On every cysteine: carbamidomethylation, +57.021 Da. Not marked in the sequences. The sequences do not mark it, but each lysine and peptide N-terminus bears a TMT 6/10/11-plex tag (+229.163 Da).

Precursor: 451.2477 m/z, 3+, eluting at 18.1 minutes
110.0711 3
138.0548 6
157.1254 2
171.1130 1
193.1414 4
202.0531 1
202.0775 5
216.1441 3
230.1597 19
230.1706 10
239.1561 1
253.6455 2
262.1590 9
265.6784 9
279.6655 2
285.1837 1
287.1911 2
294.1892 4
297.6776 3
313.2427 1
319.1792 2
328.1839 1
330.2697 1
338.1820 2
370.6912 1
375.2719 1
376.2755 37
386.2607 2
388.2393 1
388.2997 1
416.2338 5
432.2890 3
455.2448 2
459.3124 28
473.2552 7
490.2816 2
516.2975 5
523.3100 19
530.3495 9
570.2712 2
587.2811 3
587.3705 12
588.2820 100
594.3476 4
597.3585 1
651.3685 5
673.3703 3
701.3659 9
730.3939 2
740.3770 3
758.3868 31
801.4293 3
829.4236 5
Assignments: internal LG 171.1130, y(2)-CH4SO²⁺ 230.1597, cleaved tag 230.1706, y(2)-NH3²⁺ 253.6455, y(2)²⁺ 262.1590, y(3)-CH4SO²⁺ 265.6784, b(1) 287.1911, y(3)²⁺ 297.6776, y(1) 376.2755, a(2) 388.2393, b(2) 416.2338, b(3)-H2O 455.2448, y(2)-CH4SO 459.3124, b(3) 473.2552, y(2) 523.3100, y(3)-CH4SO 530.3495, b(4)-H2O 570.2712, y(4)-CH4SO 587.3705, b(4) 588.2820, y(3) 594.3476, y(4) 651.3685, a(5) 673.3703, b(5) 701.3659, a(6) 730.3939, b(6)-H2O 740.3770, b(6) 758.3868, a(7) 801.4293, b(7) 829.4236
Match: GEGDLGAM(ox)K
Assignment confidence: 99%
Mods: oxidation on M8; Mass error: -0.5 ppm; Explained intensity: 85%; Bond coverage: 8 of 8; Protein: Threonine--tRNA ligase (thrS, A0A411DN11); Stretches of unproven order: none

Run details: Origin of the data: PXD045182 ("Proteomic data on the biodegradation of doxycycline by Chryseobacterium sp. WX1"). Sample species: Chryseobacterium sp. P567. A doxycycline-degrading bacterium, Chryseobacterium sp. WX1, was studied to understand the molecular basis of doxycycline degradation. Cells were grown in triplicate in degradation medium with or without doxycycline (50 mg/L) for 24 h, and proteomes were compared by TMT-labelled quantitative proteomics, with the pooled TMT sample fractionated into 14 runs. The protease used was trypsin. How were the spectra acquired? On Orbitrap Exploris 480, using HCD.